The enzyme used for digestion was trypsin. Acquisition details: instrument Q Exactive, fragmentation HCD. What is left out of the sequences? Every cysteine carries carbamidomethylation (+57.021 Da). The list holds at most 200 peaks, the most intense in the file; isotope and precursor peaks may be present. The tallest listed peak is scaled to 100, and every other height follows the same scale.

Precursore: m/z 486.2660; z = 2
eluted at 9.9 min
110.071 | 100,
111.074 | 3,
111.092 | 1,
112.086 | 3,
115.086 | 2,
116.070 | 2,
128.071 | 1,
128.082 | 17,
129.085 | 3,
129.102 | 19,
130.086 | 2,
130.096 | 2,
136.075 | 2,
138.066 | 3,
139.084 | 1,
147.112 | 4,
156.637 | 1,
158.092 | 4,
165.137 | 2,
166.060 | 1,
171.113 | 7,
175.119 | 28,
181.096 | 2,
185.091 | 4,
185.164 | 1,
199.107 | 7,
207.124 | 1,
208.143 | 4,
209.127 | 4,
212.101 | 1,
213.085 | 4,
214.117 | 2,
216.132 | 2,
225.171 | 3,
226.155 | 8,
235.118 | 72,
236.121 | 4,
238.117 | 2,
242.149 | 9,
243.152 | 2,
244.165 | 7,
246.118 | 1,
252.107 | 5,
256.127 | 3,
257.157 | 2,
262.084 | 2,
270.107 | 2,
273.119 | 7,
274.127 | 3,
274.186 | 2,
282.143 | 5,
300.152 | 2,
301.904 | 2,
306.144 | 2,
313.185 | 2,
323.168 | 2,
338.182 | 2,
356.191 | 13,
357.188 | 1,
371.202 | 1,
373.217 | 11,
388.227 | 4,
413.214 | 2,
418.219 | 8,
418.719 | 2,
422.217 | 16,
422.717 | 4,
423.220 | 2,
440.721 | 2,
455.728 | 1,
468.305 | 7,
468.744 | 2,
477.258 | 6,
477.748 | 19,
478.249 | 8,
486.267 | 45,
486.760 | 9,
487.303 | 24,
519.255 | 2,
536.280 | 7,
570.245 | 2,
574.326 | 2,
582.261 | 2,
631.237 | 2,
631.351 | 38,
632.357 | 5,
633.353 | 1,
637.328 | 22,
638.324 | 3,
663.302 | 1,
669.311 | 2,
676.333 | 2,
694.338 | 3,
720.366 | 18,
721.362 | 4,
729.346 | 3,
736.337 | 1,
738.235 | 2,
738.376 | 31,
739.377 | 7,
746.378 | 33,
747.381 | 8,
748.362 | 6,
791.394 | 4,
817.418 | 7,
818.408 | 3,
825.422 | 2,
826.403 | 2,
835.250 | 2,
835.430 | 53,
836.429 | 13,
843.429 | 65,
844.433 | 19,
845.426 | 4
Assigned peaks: 843.43 = y8 | 486.27 = parent 2+ | 631.35 = y6 | 746.38 = y7 | 175.12 = y1 | 844.43 = y8 isotope | 477.75 = parent-NH3 2+ | 422.22 = y8 2+ | 747.38 = y7 isotope | 478.25 = parent-NH3 2+ isotope | 226.16 = b2 | 477.26 = parent-H2O 2+ | 632.36 = y6 isotope | 158.09 = y1-NH3 | 209.13 = b2-NH3 | 422.72 = y8 2+ isotope | 388.23 = y3 | 208.14 = b2-H2O | 729.35 = y7-NH3 | 112.09 = R-NH3 immonium | 826.40 = y8-NH3 | 270.11 = int. PDG | 825.42 = y8-H2O | 423.22 = y8 2+ 2nd isotope | 323.17 = b3-H2O | 413.21 = y8-H2O 2+ | 574.33 = y5 | 274.19 = y2 | 313.19 = a3 | 257.16 = y2-NH3 | 371.20 = y3-NH3
Match: KPDGSVNVR, probability 0.99
Mods: none
Formula: C40H70N14O14
Theoretical neutral mass: 970.5196 Da
Matched intensity: 36%
Cleavages seen: 7 of 8
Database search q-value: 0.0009
Stretches of unproven order: S5-V6